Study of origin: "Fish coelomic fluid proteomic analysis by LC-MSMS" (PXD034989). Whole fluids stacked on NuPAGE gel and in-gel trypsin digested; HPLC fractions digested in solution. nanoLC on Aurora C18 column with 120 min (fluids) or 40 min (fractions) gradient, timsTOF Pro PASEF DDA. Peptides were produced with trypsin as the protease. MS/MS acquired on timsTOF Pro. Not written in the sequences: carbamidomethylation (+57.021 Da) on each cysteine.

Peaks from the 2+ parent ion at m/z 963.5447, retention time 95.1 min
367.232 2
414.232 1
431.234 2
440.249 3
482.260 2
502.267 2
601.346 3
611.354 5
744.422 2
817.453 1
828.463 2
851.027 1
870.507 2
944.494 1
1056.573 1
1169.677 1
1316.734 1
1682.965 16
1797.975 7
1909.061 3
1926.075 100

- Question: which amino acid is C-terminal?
  Lysine [K].

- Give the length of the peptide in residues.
  A total of 17 residues.

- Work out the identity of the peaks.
  431.234: y3
502.267: y4
601.346: y5
828.463: y7
1056.573: y9
1169.677: y10
1316.734: y11
1682.965: y15
1797.975: y16
440.249: b4
870.507: b8
1926.075: p
367.232: internal PVGL

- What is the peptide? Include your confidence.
  KDPVGLFLLDNIVAHFK
Reliability: 99%

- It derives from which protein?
  Plasma retinol-binding protein II (LOC113056373, A0A6P6L332, Carassius auratus), residues 56 to 72.

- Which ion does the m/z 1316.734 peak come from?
  m/z 1316.734 = y11; the last 11 residues (FLLDNIVAHFK), charge 1+.

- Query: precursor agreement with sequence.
  m/z calculated: 963.5460. Resulting error: -1.4 ppm.

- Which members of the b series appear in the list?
  b4 and b8.